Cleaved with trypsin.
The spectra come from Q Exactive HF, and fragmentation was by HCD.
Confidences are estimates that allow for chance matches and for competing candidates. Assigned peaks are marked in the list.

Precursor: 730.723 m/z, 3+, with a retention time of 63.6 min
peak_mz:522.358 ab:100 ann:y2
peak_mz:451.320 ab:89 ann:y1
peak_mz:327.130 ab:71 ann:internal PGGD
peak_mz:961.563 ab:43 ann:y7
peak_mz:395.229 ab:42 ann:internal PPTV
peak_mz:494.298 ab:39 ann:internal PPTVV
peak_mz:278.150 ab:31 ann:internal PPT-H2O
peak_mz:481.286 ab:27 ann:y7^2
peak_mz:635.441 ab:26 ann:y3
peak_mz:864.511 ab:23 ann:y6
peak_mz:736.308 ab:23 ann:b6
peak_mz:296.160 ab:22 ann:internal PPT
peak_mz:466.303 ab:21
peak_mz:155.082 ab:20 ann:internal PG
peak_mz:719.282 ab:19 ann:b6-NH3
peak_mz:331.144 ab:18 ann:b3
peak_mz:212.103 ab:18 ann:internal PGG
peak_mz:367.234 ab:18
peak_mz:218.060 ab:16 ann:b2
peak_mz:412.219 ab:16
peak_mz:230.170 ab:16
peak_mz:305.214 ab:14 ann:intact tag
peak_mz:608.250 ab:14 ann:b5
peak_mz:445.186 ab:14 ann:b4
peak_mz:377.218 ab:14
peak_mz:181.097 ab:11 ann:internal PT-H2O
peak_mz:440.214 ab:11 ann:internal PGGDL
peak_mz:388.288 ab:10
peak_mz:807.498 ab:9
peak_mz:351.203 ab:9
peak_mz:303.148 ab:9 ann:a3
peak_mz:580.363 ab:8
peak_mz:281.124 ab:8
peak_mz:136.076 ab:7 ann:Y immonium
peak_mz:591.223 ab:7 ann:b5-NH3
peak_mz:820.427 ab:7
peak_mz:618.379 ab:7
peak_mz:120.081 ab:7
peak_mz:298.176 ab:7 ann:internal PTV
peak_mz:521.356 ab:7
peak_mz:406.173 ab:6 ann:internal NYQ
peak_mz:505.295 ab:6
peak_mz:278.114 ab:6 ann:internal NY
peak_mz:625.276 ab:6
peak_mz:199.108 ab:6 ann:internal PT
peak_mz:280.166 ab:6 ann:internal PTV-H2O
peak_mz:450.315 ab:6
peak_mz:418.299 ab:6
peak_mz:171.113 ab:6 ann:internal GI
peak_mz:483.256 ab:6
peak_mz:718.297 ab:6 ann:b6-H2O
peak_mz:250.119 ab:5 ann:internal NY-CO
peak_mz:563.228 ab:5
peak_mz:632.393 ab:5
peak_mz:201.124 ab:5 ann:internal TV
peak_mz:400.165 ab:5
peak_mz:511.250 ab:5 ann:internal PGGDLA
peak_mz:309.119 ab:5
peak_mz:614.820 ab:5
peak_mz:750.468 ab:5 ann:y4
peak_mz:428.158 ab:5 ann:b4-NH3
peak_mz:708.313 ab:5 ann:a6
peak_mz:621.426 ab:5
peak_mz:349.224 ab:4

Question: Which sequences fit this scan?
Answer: C(cam)GINYQPPTVVPGGDLAK(tmtpro) (prob. 0.99)

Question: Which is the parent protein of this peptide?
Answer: Tubulin alpha-2 chain (TUBA2, B9DGT7), residues 353 to 370; it is shared, with other genes numbering 6.

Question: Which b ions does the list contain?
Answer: b2, b3, b4, b5 and b6.

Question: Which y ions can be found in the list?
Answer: y1, y2, y3, y4, y6 and y7.

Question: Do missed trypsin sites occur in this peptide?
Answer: Missed cleavages: none.